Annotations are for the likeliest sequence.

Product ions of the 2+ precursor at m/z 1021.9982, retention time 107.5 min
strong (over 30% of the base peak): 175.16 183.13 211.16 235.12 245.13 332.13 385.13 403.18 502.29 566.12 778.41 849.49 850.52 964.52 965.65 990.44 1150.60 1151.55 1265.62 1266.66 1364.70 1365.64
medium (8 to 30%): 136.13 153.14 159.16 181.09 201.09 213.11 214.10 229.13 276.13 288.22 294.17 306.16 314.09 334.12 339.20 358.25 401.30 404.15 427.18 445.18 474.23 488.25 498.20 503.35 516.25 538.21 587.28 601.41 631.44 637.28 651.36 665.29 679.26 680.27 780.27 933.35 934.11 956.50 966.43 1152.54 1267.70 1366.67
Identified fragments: 175.16 (y1), 288.22 (y2), 401.30 (y3), 502.29 (y4), 631.44 (y5), 849.49 (y7), 964.52 (y8), 1150.60 (y9), 1265.62 (y10), 1364.70 (y11), 211.16 (b2), 358.25 (b3), 445.18 (b4), 516.25 (b5), 679.26 (b6), 956.50 (y16-H2O^2+), 427.18 (b4-H2O), 498.20 (b5-H2O), 183.13 (a2), 488.25 (a5), 651.36 (a6), 778.41 (y6 or b7), 136.13 (imm Y), 159.16 (imm W), 503.35 (y4 iso1), 850.52 (y7 iso1)
Match: LPM(+15.99)SAYVDWDAFETLLR
Confidence: almost certain
Modifications: oxidation on M3
Chemical formula: C94H139N21O28S
Theoretical neutral mass: 2041.9819 Da
Precursor error: -0.0 ppm
Bonds covered: 14 of 16
From protein: NAD(P)H nitroreductase acg (MSMEI_5108, I7G751)
Location: 125-141

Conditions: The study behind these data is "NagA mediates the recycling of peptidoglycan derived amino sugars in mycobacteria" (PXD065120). Biological source: Mycolicibacterium smegmatis. The proteins were cleaved with trypsin. Analysis was carried out on Orbitrap Fusion. Low-resolution MS/MS; allow 0.5 m/z on fragment masses.